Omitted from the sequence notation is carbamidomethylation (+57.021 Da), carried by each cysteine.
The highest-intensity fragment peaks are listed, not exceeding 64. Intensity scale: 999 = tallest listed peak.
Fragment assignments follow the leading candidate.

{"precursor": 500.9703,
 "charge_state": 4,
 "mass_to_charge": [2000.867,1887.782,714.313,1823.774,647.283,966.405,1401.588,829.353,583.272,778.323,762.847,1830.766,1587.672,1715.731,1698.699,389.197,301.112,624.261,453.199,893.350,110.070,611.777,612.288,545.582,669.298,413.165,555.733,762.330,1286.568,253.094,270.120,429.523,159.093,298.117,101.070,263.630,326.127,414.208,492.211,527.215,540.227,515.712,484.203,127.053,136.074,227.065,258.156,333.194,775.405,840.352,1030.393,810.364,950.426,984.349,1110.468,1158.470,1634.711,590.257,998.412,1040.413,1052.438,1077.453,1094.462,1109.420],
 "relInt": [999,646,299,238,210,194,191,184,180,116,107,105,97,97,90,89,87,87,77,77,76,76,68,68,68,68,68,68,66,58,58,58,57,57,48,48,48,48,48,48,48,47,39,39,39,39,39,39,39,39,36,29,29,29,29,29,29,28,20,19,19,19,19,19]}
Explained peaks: 453.199 -> y3, 590.257 -> y4, 647.283 -> y5, 778.323 -> y6, 893.350 -> y7, 1030.393 -> y8, 515.712 -> y8++, 1158.470 -> y9, 1286.568 -> y10, 429.523 -> y10+++, 1401.588 -> y11, 1587.672 -> y12, 1715.731 -> y13, 1830.766 -> y14, 1887.782 -> y15, 414.208 -> b4, 612.288 -> b10++, 840.352 -> b14++, 258.156 -> y2-CH4SO, 389.197 -> y3-CH4SO, 829.353 -> y7-CH4SO, 966.405 -> y8-CH4SO, 1698.699 -> y13-NH3, 1823.774 -> y15-CH4SO, 669.298 -> b11-NH3++, 2000.867 -> prec, 101.070 -> imm(Q), 110.070 -> imm(H), 159.093 -> imm(W)
Candidate sequences:
* IGDQWDKQHDMGHMM[Oxidation]R, 55%
* IGDQWDKQHDMGHM[Oxidation]MR, 45%
Precursor neutral mass: 1999.852 Da

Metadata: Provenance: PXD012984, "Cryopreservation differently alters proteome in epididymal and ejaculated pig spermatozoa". Sample organism: Sus scrofa domesticus. The protease here was trypsin. Analysis was carried out on TripleTOF 5600.